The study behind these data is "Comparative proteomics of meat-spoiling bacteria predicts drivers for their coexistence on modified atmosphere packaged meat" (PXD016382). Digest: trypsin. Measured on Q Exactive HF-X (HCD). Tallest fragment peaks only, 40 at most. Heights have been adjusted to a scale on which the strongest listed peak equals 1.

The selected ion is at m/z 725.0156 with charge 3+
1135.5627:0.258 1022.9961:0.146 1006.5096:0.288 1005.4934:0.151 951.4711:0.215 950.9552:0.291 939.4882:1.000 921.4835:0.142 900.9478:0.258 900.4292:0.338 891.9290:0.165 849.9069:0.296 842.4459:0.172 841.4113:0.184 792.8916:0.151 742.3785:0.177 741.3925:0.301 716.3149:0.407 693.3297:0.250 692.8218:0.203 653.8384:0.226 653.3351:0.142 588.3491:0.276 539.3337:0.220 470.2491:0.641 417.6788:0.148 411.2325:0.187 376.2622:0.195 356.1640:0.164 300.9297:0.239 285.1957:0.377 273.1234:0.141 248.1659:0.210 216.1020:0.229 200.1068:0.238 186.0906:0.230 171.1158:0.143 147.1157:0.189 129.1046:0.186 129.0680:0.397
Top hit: AGGSTTNTNTNTNPTSN[+0.9840]KTYK - 0.90
Mods: deamidation on N17 | Chemical formula: C87H141N27O38 | Matched intensity: 58% | Backbone bonds with an ion: 13 of 20 | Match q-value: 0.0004 | Protein: Peptidoglycan hydrolase (RAK27_15350, A0AAW9KA68) | Position in protein: 747-767 | Protein's organism: Carnobacterium maltaromaticum | Measured neutral mass: 2172.025 Da | Residues whose order the peaks leave open: A1-G2, N9-N13, S16-N17, T19-Y20
Marked peaks: 129.07 is b2; 129.10 is y1-H2O; 147.12 is y1; 186.09 is b3; 216.10 is TN internal; 273.12 is b4; 356.16 is b5-H2O; 411.23 is y3; 470.25 is y8++; 539.33 is y4; 741.39 is y6; 742.38 is y13++; 792.89 is y14++; 841.41 is y15-NH3++; 842.45 is y7; 849.91 is y15++; 891.93 is y16-NH3++; 900.43 is y16++; 921.48 is y8-H2O; 939.49 is y8; 950.96 is y17++; 1023.00 is y19++